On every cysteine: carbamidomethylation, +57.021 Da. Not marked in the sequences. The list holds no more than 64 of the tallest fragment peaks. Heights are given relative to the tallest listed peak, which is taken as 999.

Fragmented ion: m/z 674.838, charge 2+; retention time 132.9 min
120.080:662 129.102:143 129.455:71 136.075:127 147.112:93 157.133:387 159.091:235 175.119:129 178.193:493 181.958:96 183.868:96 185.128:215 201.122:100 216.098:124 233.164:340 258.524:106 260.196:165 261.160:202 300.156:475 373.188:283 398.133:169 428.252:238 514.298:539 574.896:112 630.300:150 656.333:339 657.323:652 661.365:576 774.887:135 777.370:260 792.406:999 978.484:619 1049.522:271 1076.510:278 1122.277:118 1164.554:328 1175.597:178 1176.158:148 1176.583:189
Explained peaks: 175.12 -> y1, 514.30 -> y4, 661.37 -> y5, 792.41 -> y6, 978.48 -> y7, 1049.52 -> y8, 1164.55 -> y9, 185.13 -> b2, 300.16 -> b3, 157.13 -> a2, 120.08 -> imm F, 159.09 -> imm W
Peptide call: ALDAWMFPLER, 99%
PTMs: none | Molecular formula: C63H93N15O16S | Calculated monoisotopic mass: 1347.6645 Da | From protein: Platelet-activating factor acetylhydrolase 2, cytoplasmic (PAFAH2, Q99487) | Location: 257-267 | Organism: Homo sapiens | Measured neutral mass: 1347.661 Da | Termini: one end was not made by the enzyme | Order taken from the database: A1-L2, P8-E10

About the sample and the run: Species: Homo sapiens. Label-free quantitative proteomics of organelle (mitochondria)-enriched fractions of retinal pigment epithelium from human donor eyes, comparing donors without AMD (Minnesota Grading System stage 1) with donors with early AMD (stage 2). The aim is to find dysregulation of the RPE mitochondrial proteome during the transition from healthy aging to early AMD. Recorded for this sample: material: retinal pigment epithelium, organelle-enriched fraction; clinical group: no AMD (Minnesota Grading System stage 1). enzyme=trypsin. Instrument of acquisition: Orbitrap Fusion Lumos.